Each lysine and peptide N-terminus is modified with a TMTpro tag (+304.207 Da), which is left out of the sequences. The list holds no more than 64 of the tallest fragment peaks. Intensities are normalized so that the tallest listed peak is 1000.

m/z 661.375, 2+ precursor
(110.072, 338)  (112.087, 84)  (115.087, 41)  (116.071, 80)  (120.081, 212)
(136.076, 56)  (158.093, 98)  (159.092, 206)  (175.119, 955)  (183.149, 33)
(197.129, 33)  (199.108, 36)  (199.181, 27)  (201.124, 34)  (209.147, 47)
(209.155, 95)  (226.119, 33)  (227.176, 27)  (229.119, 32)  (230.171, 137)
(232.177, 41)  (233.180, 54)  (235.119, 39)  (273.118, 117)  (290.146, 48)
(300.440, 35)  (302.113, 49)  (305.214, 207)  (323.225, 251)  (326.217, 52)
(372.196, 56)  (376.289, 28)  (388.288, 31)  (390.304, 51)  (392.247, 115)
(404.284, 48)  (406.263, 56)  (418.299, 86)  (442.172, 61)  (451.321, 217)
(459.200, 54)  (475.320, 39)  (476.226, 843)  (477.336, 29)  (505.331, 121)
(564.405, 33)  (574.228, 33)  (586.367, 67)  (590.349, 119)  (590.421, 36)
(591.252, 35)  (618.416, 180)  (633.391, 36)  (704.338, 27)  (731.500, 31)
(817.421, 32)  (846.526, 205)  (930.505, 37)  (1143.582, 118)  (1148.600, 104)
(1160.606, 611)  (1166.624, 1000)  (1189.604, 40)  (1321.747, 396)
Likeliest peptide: SLLLDWDR (confidence 0.99)
Chemical formula: C54[13C]7H97N13[15N]2O17 | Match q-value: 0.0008 | Protein match: DNA topoisomerase 3-beta-1 (TOP3B, O95985) | Residues: 254-261 | Order not fixed by the main ion series: none
Fragment ions:
(110.072, 338)(none)  (112.087, 84)(imm(R-NH3))  (115.087, 41)(none)  (116.071, 80)(none)  (120.081, 212)(none)
(136.076, 56)(none)  (158.093, 98)(y1-NH3)  (159.092, 206)(imm(W))  (175.119, 955)(y1)  (183.149, 33)(none)
(197.129, 33)(none)  (199.108, 36)(none)  (199.181, 27)(none)  (201.124, 34)(none)  (209.147, 47)(none)
(209.155, 95)(none)  (226.119, 33)(none)  (227.176, 27)(none)  (229.119, 32)(none)  (230.171, 137)(none)
(232.177, 41)(none)  (233.180, 54)(none)  (235.119, 39)(none)  (273.118, 117)(y2-NH3)  (290.146, 48)(y2)
(300.440, 35)(none)  (302.113, 49)(none)  (305.214, 207)(tag ion)  (323.225, 251)(none)  (326.217, 52)(none)
(372.196, 56)(none)  (376.289, 28)(none)  (388.288, 31)(none)  (390.304, 51)(none)  (392.247, 115)(b1)
(404.284, 48)(none)  (406.263, 56)(none)  (418.299, 86)(none)  (442.172, 61)(none)  (451.321, 217)(none)
(459.200, 54)(y3-NH3)  (475.320, 39)(none)  (476.226, 843)(y3)  (477.336, 29)(a2)  (505.331, 121)(b2)
(564.405, 33)(none)  (574.228, 33)(y4-NH3)  (586.367, 67)(none)  (590.349, 119)(none)  (590.421, 36)(a3)
(591.252, 35)(y4)  (618.416, 180)(b3)  (633.391, 36)(none)  (704.338, 27)(y5)  (731.500, 31)(b4)
(817.421, 32)(y6)  (846.526, 205)(b5)  (930.505, 37)(y7)  (1143.582, 118)(none)  (1148.600, 104)(none)
(1160.606, 611)(none)  (1166.624, 1000)(none)  (1189.604, 40)(none)  (1321.747, 396)(precursor)

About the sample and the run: This sample is of Homo sapiens origin. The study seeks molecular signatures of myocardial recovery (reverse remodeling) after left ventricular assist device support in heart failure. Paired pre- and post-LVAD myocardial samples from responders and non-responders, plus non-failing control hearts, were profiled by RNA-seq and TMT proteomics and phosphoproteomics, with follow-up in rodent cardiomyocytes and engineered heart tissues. The protein sample was treated with trypsin for digestion. Spectra were acquired on Q Exactive HF-X. Charge deconvolution was applied to those fragments whose charge was readable.